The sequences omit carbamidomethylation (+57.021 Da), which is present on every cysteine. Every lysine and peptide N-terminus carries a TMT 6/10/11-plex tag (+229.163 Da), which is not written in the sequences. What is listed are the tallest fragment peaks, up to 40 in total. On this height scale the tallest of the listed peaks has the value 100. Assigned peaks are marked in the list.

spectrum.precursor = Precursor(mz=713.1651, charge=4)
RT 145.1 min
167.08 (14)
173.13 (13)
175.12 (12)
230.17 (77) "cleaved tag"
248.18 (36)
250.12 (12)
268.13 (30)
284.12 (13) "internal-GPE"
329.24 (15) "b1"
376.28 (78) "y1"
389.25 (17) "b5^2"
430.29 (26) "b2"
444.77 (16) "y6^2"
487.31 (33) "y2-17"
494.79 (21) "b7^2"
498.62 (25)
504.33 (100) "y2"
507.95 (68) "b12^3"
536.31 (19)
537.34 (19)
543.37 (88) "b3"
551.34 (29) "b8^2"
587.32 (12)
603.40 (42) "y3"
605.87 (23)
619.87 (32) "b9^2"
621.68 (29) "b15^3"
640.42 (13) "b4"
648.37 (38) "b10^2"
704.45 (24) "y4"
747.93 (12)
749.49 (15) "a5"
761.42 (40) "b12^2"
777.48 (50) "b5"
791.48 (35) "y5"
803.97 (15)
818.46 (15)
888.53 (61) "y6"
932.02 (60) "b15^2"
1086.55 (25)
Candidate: VTLPHPNLHGPEILDVPSTVQK
How sure: 99%
Chemical formula: C124[13C]8H215N31[15N]2O36; Matched intensity: 78%; Backbone bonds with an ion: 17 of 21; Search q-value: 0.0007; Protein's organism: Homo sapiens; Peptide ends: one end was not made by the enzyme; Residues whose order the peaks leave open: P6-N7, P11-E12, I13-D15

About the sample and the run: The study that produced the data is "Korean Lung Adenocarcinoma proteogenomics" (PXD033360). The sample under study is from Homo sapiens. The sample: material: lung tissue; clinical group: never-smoker lung adenocarcinoma without EGFR or ALK alteration; extract: tryptic peptides, high-pH reversed-phase fraction, global proteome; fraction: 6. Cleaved with trypsin. MS instrument: Q Exactive | fragmentation: HCD.